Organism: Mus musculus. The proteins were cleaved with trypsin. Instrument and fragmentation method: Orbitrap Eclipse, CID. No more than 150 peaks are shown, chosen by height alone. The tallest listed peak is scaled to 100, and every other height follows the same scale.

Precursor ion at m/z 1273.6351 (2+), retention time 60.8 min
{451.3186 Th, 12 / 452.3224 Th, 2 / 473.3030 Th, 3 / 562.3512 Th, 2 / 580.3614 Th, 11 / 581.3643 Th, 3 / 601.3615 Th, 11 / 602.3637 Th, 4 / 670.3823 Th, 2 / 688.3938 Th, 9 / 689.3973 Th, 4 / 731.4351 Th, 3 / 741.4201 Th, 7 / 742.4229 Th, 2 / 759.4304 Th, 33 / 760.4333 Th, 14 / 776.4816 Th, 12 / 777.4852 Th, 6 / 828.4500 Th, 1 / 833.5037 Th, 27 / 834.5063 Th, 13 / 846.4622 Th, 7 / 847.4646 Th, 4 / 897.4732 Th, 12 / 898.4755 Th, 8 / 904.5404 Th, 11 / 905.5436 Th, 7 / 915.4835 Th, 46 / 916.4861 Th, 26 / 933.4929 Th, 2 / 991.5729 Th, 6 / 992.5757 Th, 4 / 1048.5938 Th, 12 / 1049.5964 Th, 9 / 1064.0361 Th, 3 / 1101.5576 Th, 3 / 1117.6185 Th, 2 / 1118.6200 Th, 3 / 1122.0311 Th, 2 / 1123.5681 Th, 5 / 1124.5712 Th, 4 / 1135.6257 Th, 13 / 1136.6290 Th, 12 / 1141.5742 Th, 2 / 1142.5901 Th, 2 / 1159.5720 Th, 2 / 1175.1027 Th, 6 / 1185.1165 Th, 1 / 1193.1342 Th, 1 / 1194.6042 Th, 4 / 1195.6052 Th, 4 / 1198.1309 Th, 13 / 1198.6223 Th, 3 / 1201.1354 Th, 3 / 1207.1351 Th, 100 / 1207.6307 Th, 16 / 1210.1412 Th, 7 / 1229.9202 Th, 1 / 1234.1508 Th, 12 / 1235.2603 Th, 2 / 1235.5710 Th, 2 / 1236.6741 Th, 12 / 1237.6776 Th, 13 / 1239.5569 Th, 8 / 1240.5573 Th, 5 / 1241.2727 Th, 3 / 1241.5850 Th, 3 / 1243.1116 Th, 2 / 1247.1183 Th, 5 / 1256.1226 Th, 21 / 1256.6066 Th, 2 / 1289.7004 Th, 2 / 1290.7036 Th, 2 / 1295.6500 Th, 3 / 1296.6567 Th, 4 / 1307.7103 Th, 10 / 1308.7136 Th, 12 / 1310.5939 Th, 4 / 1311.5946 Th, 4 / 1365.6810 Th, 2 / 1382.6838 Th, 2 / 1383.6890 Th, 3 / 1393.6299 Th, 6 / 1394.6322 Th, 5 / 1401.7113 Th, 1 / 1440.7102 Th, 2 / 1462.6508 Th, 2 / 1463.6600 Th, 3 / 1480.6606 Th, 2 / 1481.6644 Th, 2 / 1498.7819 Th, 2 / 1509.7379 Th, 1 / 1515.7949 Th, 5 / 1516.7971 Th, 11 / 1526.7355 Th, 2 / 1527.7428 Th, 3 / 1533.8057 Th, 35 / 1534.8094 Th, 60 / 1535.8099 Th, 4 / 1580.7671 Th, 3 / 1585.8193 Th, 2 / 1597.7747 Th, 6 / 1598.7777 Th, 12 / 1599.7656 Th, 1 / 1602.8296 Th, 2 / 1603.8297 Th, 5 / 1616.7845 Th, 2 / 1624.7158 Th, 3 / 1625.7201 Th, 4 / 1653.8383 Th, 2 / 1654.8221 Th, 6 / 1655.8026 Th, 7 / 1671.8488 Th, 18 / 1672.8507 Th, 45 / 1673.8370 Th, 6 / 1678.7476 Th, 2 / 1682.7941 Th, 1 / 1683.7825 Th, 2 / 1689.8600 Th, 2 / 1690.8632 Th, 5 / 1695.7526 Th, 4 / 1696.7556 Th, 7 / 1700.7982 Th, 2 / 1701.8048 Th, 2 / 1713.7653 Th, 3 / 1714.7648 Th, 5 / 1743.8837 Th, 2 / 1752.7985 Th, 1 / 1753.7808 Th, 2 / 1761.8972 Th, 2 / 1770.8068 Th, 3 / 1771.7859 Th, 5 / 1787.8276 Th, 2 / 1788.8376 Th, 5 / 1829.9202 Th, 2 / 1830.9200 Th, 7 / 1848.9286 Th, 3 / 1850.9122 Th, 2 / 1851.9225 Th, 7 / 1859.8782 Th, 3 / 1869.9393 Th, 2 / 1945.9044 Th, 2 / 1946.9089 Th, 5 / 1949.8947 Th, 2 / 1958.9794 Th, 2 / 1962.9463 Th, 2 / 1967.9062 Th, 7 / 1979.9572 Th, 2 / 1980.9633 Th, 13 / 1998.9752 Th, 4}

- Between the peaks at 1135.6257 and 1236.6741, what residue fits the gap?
  Observed difference: 101.0484. Matching residue: threonine (T). Residue mass: 101.0477.

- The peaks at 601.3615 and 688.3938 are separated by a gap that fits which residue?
  The residue matching the gap of 87.0323 is serine (S), residue mass 87.0320.

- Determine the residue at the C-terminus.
  Lysine, symbol K.

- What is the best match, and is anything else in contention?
  [TMTpro]-PAQSASS[Phospho]PEATSGSAGPVEK[TMTpro]
Conf.: near certain

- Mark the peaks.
  451.3186,y1
452.3224,y1 isotope
473.3030,b2
562.3512,y2-H2O
580.3614,y2
581.3643,y2 isotope
601.3615,b3
602.3637,b3 isotope
670.3823,b4-H2O
688.3938,b4
689.3973,b4 isotope
731.4351,a5
741.4201,b5-H2O
742.4229,b5-H2O isotope
759.4304,b5
760.4333,b5 isotope
776.4816,y4
777.4852,y4 isotope
828.4500,b6-H2O
833.5037,y5
834.5063,y5 isotope
846.4622,b6
847.4646,b6 isotope
904.5404,y6
905.5436,y6 isotope
915.4835,b7-H3PO4
916.4861,b7-H3PO4 isotope
991.5729,y7
992.5757,y7 isotope
1048.5938,y8
1049.5964,y8 isotope
1117.6185,y9-H2O
1118.6200,y9-H2O isotope
1135.6257,y9
1136.6290,y9 isotope
1141.5742,b9-H3PO4
1236.6741,y10
1237.6776,y10 isotope
1239.5569,b9
1240.5573,b9 isotope
1289.7004,y11-H2O
1290.7036,y11-H2O isotope
1307.7103,y11
1308.7136,y11 isotope
1310.5939,b10
1311.5946,b10 isotope
1393.6299,b11-H2O
1394.6322,b11-H2O isotope
1480.6606,b12-H2O
1481.6644,b12-H2O isotope
1515.7949,y13-H2O
1533.8057,y13
1534.8094,y13 isotope
1535.8099,y13 2nd isotope
1602.8296,y14-H3PO4
1624.7158,b14-H2O
1625.7201,b14-H2O isotope
1682.7941,y14-H2O
1683.7825,y14-NH3
1689.8600,y15-H3PO4
1695.7526,b15-H2O
1696.7556,b15-H2O isotope
1700.7982,y14
1701.8048,y14 isotope
1713.7653,b15
1714.7648,b15 isotope
1787.8276,y15
1945.9044,y17
1949.8947,b18-NH3

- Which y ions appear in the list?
  y1, y2, y4, y5, y6, y7, y8, y9, y10, y11, y13, y14, y15 and y17.

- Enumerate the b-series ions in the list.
  b2, b3, b4, b5, b6, b9, b10 and b15.